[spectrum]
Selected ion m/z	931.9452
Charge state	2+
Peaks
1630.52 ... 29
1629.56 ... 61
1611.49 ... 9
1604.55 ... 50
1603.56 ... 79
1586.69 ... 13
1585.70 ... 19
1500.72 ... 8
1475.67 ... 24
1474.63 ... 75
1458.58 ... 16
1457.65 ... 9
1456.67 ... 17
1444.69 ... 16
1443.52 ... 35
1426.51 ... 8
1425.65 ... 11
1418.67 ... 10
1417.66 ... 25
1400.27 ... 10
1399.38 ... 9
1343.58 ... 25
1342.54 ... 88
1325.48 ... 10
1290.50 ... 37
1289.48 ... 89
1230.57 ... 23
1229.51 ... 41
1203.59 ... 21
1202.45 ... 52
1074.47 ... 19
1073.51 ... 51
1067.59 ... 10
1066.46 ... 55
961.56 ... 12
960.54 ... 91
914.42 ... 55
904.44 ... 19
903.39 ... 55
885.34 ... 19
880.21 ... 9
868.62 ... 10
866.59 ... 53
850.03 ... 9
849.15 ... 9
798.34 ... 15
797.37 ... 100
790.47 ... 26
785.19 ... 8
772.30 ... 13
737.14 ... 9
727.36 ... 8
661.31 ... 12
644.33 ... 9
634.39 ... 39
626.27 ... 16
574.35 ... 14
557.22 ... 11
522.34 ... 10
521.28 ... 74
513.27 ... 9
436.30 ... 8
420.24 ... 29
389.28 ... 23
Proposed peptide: MKEGQSEIYYITGESK
Estimated probability: 0.99
Formula: C81H127N19O29S | Calculated monoisotopic mass: 1861.8768 Da | Share of listed intensity explained: 89% | Bonds covered: 14 of 15 | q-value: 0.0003 | Measured neutral mass: 1861.876 Da
Peak labels:
- b3, 389.28
- y4, 420.24
- y5, 521.28
- y5 isotope, 522.34
- b5-NH3, 557.22
- b5, 574.35
- y6, 634.39
- b6-NH3, 644.33
- b6, 661.31
- b7-H2O, 772.30
- b7, 790.47
- y7, 797.37
- y7 isotope, 798.34
- y15++, 866.59
- b8-H2O, 885.34
- b8, 903.39
- b8 isotope, 904.44
- y8, 960.54
- y8 isotope, 961.56
- b9, 1066.46
- b9 isotope, 1067.59
- y9, 1073.51
- y9 isotope, 1074.47
- y10, 1202.45
- y10 isotope, 1203.59
- b10, 1229.51
- b10 isotope, 1230.57
- y11, 1289.48
- y11 isotope, 1290.50
- b11-NH3, 1325.48
- b11, 1342.54
- b11 isotope, 1343.58
- y12, 1417.66
- y12 isotope, 1418.67
- b12-H2O, 1425.65
- b12-H2O isotope, 1426.51
- b12, 1443.52
- b12 isotope, 1444.69
- y13-H2O, 1456.67
- y13-H2O isotope, 1457.65
- y13, 1474.63
- y13 isotope, 1475.67
- b13, 1500.72
- y14-H2O, 1585.70
- y14-H2O isotope, 1586.69
- y14, 1603.56
- y14 isotope, 1604.55
- b14, 1629.56
- b14 isotope, 1630.52

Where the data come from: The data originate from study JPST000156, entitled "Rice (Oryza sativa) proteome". The specimen is from Oryza sativa. Experimental condition: material: undifferentiated cultured cells; extract: tryptic digest. enzyme=trypsin. Tandem mass spectra were obtained on LTQ Orbitrap. Fragment masses are of low resolution, good to about 0.5 m/z.